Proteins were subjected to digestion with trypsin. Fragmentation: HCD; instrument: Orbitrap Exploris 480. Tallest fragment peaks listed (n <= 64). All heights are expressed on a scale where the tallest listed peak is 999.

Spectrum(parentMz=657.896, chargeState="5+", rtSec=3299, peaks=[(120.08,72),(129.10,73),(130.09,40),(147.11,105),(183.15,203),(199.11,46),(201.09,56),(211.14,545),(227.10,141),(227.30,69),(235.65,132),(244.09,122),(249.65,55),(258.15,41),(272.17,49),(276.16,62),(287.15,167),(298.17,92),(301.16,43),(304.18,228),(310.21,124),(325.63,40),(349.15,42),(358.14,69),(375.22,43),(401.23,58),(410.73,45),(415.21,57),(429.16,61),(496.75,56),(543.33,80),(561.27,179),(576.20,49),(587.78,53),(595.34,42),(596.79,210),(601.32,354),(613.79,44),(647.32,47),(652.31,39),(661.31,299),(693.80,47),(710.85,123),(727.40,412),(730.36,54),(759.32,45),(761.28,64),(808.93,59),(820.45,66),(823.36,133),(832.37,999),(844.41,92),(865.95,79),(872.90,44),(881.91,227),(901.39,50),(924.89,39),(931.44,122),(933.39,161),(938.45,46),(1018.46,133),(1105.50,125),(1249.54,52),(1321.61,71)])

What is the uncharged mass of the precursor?
3284.444 Da. Working: subtract the proton mass 1.00728 from the m/z, then multiply by 5.

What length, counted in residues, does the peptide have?
Residue count: 30.

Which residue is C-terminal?
K (lysine).

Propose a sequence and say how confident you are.
FRPPPPQGDEAEVPESDM[+15.9949]GQSSSNEPEVEK
Reliability: 99%
Lower-ranked matches: none

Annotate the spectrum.
601.32 y5 | 661.31 b12(2+) | 304.18 b2 | 596.79 b11(2+) | 561.27 b10(2+) | 287.15 b2-17 | 933.39 y17(2+) | 227.10 int(PE) | 1105.50 y10 | 710.85 b13(2+) | 931.44 y8 | 244.09 int(NE) | 147.11 y1 | 298.17 b5(2+) | 844.41 y7 | 129.10 y1-18 | 120.08 imm F | 1321.61 b12 | 820.45 b7 | 276.16 y2 | 429.16 int(PESD) | 401.23 b3 | 201.09 int(EA) | 496.75 b9(2+) | 249.65 b4(2+) | 730.36 y6 | 587.78 b11-18(2+) | 901.39 y17-64(2+) | 576.20 int(PESDM[+15.9949]) | 199.11 int(PE-28) | 410.73 b7(2+) | 375.22 y3 | 301.16 y5(2+) | 595.34 b5 | 258.15 y2-18 | 130.09 y1-17 | 652.31 b12-18(2+) | 924.89 y17-17(2+)

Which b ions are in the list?
b2, b3, b4, b5, b7, b9, b10, b11, b12 and b13.

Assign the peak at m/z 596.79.
m/z 596.79 represents b11(2+), namely the first 11 residues (FRPPPPQGDEA), charge 2+.

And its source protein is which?
Hsp70-Hsp90 organizing protein 1 (HOP1, Q9LNB6), residues 190 to 219.

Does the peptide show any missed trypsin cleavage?
There are none.